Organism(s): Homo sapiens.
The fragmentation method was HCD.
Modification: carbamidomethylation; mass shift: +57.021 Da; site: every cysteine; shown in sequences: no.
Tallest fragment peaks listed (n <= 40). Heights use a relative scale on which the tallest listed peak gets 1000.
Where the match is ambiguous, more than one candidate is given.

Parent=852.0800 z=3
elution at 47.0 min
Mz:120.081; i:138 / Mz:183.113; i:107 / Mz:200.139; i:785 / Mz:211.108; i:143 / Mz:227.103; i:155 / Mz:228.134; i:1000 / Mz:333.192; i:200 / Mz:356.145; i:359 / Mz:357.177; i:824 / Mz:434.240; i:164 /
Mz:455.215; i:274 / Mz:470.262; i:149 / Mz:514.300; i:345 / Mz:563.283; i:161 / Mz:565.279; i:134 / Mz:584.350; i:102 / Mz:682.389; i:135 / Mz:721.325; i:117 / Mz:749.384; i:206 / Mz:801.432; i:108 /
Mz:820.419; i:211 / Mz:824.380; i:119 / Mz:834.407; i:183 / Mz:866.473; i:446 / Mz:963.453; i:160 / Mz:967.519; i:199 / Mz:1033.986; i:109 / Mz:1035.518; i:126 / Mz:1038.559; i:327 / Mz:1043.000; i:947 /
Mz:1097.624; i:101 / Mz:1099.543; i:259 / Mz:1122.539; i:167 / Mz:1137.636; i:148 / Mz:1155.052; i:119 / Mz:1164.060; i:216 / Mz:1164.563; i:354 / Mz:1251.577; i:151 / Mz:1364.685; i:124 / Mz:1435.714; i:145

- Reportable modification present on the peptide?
  None.

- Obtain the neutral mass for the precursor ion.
  Subtract 1.00728 from the m/z and multiply the result by 3: 2553.218 Da.

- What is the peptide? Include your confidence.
  NLELPSAEHQAIESSQASVETWK (strong, 90%)

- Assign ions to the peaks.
  a2+ 200.139; b2-NH3+ 211.108; b2+ 228.134; y2+ 333.192; b3+ 357.177; y3+ 434.240; b4+ 470.262; y4+ 563.283; y6+ 749.384; y7+ 820.419; y19-H2O++ 1033.986; y9+ 1035.518; y19++ 1043.000; y20++ 1099.543; y10+ 1122.539; y21-H2O++ 1155.052; y21++ 1164.060; y21++ M+1 1164.563; y11+ 1251.577; y12+ 1364.685; y13+ 1435.714